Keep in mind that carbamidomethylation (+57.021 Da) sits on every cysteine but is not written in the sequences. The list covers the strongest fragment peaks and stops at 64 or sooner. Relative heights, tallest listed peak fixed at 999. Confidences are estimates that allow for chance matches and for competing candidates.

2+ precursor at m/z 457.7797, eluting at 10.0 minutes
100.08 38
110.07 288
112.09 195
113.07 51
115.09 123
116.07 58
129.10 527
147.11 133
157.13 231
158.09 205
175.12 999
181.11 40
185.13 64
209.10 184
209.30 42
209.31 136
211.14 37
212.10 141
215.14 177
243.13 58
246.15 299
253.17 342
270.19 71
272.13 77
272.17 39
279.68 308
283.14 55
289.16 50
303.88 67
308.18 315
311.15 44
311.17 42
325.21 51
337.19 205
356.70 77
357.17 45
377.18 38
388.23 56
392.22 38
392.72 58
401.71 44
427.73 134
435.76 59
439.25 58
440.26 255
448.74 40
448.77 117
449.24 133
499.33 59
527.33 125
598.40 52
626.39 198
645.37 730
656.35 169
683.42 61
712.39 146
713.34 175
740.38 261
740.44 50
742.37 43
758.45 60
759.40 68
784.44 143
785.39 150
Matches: {"LRGTVVGGR": "95%"}
Mods: none
Molecular formula: C38H71N15O11
Precursor mass error: -1.0 ppm
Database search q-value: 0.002
Annotated peaks: R-NH3 immonium at 112.09 | y1-NH3 at 158.09 | y1 at 175.12 | b2-NH3 at 253.17 | b2 at 270.19 | y3-NH3 at 272.13 | y3 at 289.16 | y4 at 388.23 | y8-NH3^2 at 392.72 | precursor-H2O^2 at 448.77 | a5 at 499.33 | b5 at 527.33 | a6 at 598.40 | b6 at 626.39 | y7 at 645.37 | b7 at 683.42 | b8 at 740.44 | y8-NH3 at 784.44

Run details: The sample was taken from Homo sapiens. Experimental condition: material: right atrium biopsy; clinical group: mitral valve regurgitation; fraction: 12. The enzyme used for digestion was trypsin. Acquisition: HCD on Q Exactive.